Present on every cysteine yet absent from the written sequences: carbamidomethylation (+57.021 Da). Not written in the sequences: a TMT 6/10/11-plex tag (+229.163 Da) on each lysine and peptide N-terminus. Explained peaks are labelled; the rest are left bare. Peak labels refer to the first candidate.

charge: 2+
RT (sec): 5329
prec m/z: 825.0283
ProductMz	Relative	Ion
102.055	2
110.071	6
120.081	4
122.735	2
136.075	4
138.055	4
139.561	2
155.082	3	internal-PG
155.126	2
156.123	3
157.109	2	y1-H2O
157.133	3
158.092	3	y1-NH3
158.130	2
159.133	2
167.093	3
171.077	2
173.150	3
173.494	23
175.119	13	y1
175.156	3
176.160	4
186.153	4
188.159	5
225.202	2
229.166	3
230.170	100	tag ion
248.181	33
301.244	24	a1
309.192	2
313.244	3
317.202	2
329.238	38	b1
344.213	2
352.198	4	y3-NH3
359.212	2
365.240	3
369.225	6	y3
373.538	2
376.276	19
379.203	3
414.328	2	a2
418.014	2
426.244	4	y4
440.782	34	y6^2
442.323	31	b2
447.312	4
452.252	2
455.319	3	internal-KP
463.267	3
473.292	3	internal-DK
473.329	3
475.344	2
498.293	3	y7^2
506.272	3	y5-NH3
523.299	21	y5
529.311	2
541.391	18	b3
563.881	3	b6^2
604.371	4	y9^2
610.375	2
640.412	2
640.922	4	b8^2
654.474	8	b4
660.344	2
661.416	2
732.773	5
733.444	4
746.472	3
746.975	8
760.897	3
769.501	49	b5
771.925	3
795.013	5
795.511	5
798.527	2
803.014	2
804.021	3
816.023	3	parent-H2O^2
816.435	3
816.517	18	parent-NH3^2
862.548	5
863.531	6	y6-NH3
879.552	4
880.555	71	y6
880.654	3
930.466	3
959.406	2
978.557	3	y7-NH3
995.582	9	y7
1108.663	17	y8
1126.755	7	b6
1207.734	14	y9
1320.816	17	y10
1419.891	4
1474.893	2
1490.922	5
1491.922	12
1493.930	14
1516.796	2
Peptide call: VLVLDKPGPPR
Match confidence: high
Close rivals: none close
PTMs: only the fixed ones; Elemental formula: C71[13C]8H135N17[15N]2O18; Monoisotopic mass: 1648.0442 Da; Mass error: -1.3 ppm; Share of listed intensity explained: 65%; Cleavages seen: 9 of 10; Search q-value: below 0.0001; Precursor neutral mass: 1648.042 Da

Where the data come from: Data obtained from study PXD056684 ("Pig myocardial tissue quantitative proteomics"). Species of origin: Sus scrofa domesticus. Protein digestion was performed with trypsin. For these measurements the instrument was Orbitrap Fusion and fragmentation was done by HCD.